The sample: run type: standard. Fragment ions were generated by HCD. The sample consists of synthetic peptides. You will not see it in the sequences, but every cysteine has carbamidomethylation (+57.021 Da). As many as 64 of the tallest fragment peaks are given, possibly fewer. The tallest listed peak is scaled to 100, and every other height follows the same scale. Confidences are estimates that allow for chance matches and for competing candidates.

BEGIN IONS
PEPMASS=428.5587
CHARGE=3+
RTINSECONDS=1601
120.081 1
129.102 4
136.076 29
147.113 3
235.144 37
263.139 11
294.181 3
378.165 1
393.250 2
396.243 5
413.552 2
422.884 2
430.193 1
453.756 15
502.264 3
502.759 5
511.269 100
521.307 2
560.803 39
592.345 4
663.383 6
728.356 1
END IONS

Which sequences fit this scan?
YVDDKAAQVFK
Chance of being right: 99%
Other candidates: none found

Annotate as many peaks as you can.
120.081 (immonium F) | 129.102 (y1-H2O+) | 136.076 (immonium Y) | 147.113 (y1+) | 235.144 (a2+) | 263.139 (b2+) | 294.181 (y2+) | 378.165 (b3+) | 393.250 (y3+) | 396.243 (y7++) | 422.884 (precursor-NH3+++) | 430.193 (int. DDKA) | 453.756 (y8++) | 502.264 (y9-H2O++) | 502.759 (y9-NH3++) | 511.269 (y9++) | 521.307 (y4+) | 560.803 (y10++) | 592.345 (y5+) | 663.383 (y6+)

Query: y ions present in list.
y1, y2, y3, y4, y5, y6, y7, y8, y9 and y10.

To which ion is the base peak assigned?
Assignment for m/z 511.269: y9++, i.e. the last 9 residues (DDKAAQVFK), charge 2+.

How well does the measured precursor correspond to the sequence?
With a calculated m/z of 428.5592, the error comes to -1.2 ppm.